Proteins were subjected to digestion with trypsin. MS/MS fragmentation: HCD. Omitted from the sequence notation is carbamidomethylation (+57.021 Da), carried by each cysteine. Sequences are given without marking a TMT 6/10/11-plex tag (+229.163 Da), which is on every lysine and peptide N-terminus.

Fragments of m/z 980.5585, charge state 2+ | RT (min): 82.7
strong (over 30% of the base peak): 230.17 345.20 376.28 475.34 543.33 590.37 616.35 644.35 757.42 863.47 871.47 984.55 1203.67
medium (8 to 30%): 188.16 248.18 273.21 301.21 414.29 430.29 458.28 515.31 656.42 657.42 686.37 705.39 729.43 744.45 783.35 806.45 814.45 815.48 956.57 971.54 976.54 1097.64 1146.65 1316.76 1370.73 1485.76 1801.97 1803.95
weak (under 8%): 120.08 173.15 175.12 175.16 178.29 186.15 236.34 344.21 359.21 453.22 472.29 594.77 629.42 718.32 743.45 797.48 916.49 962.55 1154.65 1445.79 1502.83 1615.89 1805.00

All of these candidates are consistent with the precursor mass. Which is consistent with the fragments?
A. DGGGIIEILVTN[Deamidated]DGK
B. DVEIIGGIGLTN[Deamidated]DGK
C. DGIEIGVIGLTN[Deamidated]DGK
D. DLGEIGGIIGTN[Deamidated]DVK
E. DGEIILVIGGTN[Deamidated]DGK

Choice D, DLGEIGGIIGTN[Deamidated]DVK. Count of matched b and y ions: 8 for A, 3 for B, 11 for C, 25 for D and 7 for E.

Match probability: 99%
Explained peaks: b4 at 644.35, whole tag at 230.17, y2 at 475.34, b1 at 345.20, y1 at 376.28, b7 at 871.47, y3 at 590.37, y6 at 863.47, b5 at 757.42, b8 at 984.55, y10 at 1203.67, a4 at 616.35, y7 at 976.54, b2 at 458.28, b13 at 1485.76, b3 at 515.31, b6 at 814.45, b9 at 1097.64, y11 at 1316.76, a8 at 956.57, a2 at 430.29, y9 at 1146.65, precursor-H2O²⁺ at 971.54, y5 at 806.45, y4 at 705.39, b12 at 1370.73, a5 at 729.43, y12 at 1445.79, b10 at 1154.65, y13 at 1502.83, y14 at 1615.89